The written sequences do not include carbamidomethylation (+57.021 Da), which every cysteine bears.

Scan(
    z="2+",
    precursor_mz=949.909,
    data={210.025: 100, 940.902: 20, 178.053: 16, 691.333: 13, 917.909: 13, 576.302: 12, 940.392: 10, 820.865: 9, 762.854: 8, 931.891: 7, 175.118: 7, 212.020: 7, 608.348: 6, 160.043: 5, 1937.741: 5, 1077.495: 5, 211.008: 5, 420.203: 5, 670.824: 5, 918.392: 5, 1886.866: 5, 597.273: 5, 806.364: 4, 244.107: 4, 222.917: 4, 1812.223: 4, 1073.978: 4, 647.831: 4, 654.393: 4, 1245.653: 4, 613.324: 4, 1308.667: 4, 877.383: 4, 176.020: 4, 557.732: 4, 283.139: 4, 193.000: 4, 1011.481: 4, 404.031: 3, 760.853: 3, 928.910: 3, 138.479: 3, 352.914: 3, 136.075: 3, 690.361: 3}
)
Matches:
* GWDM(ox)SLGSKDDDRGMGR 90%
Modified residues: oxidation on M4 | Molecular formula: C75H119N25O29S2 | Theoretical neutral mass: 1897.8047 Da | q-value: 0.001 | Residues whose order the peaks leave open: G1-W2, D3-L6, G7-D10, G14-G16
Fragment annotation: y1+ at 175.12, b2+ at 244.11, y4+ at 420.20, y5+ at 576.30, y11++ at 597.27, y6+ at 691.33, y7+ at 806.36, parent-CH4SO++ at 917.91, parent-H2O++ at 940.90

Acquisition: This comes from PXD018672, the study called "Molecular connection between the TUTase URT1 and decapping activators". Biological source: Arabidopsis thaliana. Digestion protease: trypsin.